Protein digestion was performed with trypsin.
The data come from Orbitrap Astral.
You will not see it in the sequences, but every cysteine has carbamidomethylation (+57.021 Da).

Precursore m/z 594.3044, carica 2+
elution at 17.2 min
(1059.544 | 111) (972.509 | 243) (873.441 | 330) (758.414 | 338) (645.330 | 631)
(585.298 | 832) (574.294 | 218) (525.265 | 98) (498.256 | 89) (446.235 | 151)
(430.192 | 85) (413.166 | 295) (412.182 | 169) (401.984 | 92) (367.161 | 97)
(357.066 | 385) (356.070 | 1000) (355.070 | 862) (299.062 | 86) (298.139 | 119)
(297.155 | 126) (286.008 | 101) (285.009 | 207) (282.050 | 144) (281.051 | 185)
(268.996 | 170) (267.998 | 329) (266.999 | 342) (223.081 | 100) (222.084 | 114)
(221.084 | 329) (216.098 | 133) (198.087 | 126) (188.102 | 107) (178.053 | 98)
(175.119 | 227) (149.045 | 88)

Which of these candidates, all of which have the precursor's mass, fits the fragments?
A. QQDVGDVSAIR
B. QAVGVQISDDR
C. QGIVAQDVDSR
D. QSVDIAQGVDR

Best fit: D
Counting the matched b and y ions gives 2 for A, 2 for B, 2 for C and 10 for D.

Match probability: 99%
Peak assignments: 175.119 y(1)+, 188.102 a(2)+, 198.087 b(2)-H2O+, 216.098 b(2)+, 297.155 b(3)-H2O+, 298.139 b(3)-NH3+, 412.182 b(4)-H2O+, 413.166 b(4)-NH3+, 430.192 b(4)+, 446.235 y(4)+, 525.265 b(5)-H2O+, 574.294 y(5)+, 585.298 precursor-H2O++, 645.330 y(6)+, 758.414 y(7)+, 873.441 y(8)+, 972.509 y(9)+, 1059.544 y(10)+